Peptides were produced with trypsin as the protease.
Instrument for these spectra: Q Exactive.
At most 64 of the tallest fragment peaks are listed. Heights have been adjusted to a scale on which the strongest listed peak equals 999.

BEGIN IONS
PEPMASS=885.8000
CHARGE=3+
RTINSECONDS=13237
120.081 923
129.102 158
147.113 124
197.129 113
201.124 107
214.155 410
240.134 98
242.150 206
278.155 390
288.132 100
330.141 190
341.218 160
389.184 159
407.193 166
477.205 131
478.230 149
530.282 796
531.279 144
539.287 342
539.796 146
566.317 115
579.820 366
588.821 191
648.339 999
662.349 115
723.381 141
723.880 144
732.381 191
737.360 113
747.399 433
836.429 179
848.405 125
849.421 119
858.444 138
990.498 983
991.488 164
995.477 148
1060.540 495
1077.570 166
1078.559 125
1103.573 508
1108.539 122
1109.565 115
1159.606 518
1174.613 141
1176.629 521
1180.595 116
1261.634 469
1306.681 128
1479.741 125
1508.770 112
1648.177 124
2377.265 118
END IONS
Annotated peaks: 147.113 -> y1 +K, 278.155 -> y2 +M, 407.193 -> y3 +E, 478.230 -> y4 +A, 648.339 -> y6 +GL, 747.399 -> y7 +V, 990.498 -> y9 +DQ, 1103.573 -> y10 +L, 1174.613 -> y11 +A, 1261.634 -> y12 +S, 1479.741 -> y14 +FA, 242.150 -> b2 +QL, 341.218 -> b3 +V, 1077.570 -> b10, 539.287 -> b10^2+, 1176.629 -> b11 +V, 588.821 -> b11^2+, 662.349 -> b12^2+ +F, 129.102 -> y1-18, 389.184 -> y3-18, 858.444 -> y8-17, 732.381 -> b7-18, 1060.540 -> b10-17, 530.282 -> b10-18^2+, 1159.606 -> b11-17, 579.820 -> b11-18^2+, 1306.681 -> b12-17, 1180.595 -> b23-18^2+, 214.155 -> a2, 120.081 -> imm. F
ID: QLVSQGHVLDVFASALDQVGLAEMK
Est. probability: 0.99
PTMs: none | Chemical formula: C117H191N31O37S | Cleavages seen: 15 of 24 | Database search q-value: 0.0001 | Precursor neutral mass: 2654.378 Da